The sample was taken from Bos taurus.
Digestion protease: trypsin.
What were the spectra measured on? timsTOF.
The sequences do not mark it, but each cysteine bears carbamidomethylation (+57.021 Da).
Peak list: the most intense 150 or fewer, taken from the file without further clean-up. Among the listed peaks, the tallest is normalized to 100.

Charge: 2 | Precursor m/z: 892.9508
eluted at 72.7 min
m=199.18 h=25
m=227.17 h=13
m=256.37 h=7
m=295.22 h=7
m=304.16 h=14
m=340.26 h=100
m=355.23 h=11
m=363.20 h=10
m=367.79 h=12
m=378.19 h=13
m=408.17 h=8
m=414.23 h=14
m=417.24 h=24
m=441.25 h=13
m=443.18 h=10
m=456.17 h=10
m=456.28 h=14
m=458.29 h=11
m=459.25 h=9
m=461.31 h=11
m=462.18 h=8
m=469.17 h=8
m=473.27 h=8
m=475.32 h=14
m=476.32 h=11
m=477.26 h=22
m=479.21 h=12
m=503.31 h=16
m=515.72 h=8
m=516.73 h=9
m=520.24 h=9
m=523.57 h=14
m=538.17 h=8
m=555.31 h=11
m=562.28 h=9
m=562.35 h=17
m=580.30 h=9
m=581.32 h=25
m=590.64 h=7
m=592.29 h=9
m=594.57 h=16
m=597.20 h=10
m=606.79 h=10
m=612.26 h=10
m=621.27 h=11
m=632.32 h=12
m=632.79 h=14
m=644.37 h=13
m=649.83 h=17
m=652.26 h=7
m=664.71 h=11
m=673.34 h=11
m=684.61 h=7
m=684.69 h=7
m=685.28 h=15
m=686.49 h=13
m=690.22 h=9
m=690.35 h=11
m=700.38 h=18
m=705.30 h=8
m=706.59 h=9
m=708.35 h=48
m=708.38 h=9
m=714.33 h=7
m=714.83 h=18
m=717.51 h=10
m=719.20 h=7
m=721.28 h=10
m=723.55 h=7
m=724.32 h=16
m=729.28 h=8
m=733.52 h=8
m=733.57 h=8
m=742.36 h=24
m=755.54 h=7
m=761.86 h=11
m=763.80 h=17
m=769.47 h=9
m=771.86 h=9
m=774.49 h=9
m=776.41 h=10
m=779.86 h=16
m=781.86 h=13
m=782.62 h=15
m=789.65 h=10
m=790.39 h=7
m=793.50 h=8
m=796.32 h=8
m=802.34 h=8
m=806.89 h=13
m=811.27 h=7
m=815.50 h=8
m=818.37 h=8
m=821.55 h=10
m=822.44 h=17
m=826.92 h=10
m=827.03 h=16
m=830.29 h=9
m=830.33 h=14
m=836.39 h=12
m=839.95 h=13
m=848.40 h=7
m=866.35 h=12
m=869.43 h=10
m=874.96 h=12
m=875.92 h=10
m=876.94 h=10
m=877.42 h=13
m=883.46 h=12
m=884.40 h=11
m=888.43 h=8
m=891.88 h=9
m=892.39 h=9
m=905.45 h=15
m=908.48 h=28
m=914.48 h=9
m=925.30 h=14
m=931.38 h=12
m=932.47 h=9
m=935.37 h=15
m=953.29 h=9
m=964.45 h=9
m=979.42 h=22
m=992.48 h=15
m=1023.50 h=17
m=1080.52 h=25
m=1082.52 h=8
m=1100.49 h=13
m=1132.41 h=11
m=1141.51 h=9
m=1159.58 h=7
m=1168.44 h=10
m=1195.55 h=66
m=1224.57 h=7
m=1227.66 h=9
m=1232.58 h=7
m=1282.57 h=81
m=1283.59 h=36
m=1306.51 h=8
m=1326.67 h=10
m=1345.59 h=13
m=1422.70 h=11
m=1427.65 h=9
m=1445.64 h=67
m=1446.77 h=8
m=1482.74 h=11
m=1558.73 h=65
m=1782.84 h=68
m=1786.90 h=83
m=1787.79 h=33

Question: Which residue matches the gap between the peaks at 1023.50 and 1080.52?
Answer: gap=57.02; residue=glycine (G); residue mass=57.02

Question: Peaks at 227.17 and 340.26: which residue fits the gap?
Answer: The gap amounts to 113.09; the matching residue is leucine or isoleucine (L/I) at residue mass 113.08.

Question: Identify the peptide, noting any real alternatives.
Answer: LILYSDGDSLQYIER (very strong, 99%)

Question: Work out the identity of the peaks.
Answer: 199.18 a2, 227.17 b2, 304.16 y2, 340.26 b3, 417.24 y3, 475.32 a4, 479.21 int. LYSD, 503.31 b4, 580.30 y4, 632.79 y11-H2O^2, 690.35 y5-H2O, 708.35 y5, 714.33 y12-H2O^2, 779.86 y13^2, 836.39 y14^2, 877.42 b8, 908.48 y7, 964.45 b9, 1023.50 y8, 1080.52 y9, 1195.55 y10, 1282.57 y11, 1283.59 y11 isotope, 1427.65 y12-H2O, 1445.64 y12, 1558.73 y13

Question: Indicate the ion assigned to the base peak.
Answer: The peak at m/z 340.26 is assigned to b3, which represents the first 3 residues (LIL), charge 1+.

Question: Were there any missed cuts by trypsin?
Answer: None.

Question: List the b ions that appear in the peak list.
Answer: b2, b3, b4, b8 and b9.

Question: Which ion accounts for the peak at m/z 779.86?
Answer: m/z 779.86 is identified as y13^2, representing the last 13 residues (LYSDGDSLQYIER), charge 2+.